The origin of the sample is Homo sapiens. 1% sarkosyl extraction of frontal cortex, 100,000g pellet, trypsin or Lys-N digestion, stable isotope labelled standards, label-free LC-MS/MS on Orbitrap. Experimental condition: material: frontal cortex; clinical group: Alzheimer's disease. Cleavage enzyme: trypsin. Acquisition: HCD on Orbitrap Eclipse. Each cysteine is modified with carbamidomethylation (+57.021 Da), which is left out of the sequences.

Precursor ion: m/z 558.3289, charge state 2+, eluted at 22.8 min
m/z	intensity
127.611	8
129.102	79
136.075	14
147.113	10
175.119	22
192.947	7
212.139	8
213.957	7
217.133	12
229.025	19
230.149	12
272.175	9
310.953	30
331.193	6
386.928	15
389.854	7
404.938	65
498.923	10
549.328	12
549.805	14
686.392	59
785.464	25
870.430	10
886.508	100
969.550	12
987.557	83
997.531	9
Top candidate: KTTVGNQVIR
Conf.: 0.99
PTMs: none; Chemical formula: C47H86N16O15; Calculated monoisotopic mass: 1114.6459 Da; Precursor error: -2.3 ppm; Explained intensity: 51%; Bond coverage: 5 of 9; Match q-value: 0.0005; Observed mass: 1114.643 Da; Order not shown by the fragments: G5-I9
Peak identities: y1 175.119; b2-H2O 212.139; b2 230.149; b3 331.193; precursor-H2O++ 549.328; y6 686.392; y7 785.464; y8 886.508; y9-H2O 969.550; y9 987.557